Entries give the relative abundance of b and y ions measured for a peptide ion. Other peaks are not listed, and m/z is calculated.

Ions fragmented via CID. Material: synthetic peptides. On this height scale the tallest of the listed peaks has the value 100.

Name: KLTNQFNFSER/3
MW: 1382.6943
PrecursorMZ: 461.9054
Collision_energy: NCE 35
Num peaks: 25
175.12 7 y1
196.10 1 y3(2+)
229.14 1 b4(2+)
242.19 9 b2
269.63 17 y4(2+)
293.17 30 b5(2+)
304.16 17 y2
326.66 29 y5(2+)
343.23 12 b3
366.71 64 b6(2+)
391.19 92 y3
400.19 21 y6(2+)
423.73 53 b7(2+)
497.26 50 b8(2+)
521.24 14 y8(2+)
538.26 92 y4
540.78 6 b9(2+)
571.76 10 y9(2+)
585.34 64 b5
605.30 4 b10(2+)
628.31 2 y10(2+)
652.30 100 y5
732.40 17 b6
799.37 11 y6
846.45 11 b7

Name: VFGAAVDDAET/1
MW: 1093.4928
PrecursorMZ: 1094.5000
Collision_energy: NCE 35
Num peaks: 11
446.24 7 b5
545.31 11 b6
649.27 3 y6
660.34 7 b7
720.30 4 y7
775.36 14 b8
791.34 2 y8
846.40 32 b9
848.36 12 y9
975.44 100 b10
995.43 2 y10

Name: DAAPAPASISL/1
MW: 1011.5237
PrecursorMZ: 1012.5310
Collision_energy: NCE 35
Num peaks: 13
355.16 3 b4
419.25 1 y4
426.20 10 b5
523.25 2 b6
587.34 100 y6
594.29 17 b7
658.38 15 y7
681.32 18 b8
755.43 29 y8
794.40 59 b9
826.47 9 y9
881.44 75 b10
897.50 5 y10

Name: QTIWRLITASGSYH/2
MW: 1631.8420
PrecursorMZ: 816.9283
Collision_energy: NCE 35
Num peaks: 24
319.14 2 y2
463.19 4 y4
550.23 8 y5
585.84 2 b10(2+)
621.26 5 y6
645.83 2 y11(2+)
657.86 1 b12(2+)
685.38 4 b5
702.38 3 y12(2+)
722.31 12 y7
739.39 4 b13(2+)
752.90 100 y13(2+)
798.46 14 b6
835.39 2 y8
911.55 12 b7
948.48 2 y9
1012.59 3 b8
1083.63 7 b9
1104.58 2 y10
1170.66 5 b10
1227.68 2 b11
1290.66 2 y11
1314.72 4 b12
1477.78 18 b13

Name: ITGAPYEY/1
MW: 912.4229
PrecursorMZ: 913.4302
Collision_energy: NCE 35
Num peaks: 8
311.12 2 y2
474.19 2 y3
571.24 100 y4
603.31 7 b6
642.28 4 y5
699.30 11 y6
732.36 42 b7
800.35 4 y7

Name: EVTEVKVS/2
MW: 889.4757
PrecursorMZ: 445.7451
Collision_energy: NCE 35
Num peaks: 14
205.12 7 y2
229.12 8 b2
330.17 7 b3
331.69 24 y6(2+)
333.21 100 y3
343.69 1 b6(2+)
393.22 3 b7(2+)
432.28 24 y4
459.21 1 b4
558.28 4 b5
561.32 10 y5
662.37 26 y6
686.37 4 b6
785.44 6 b7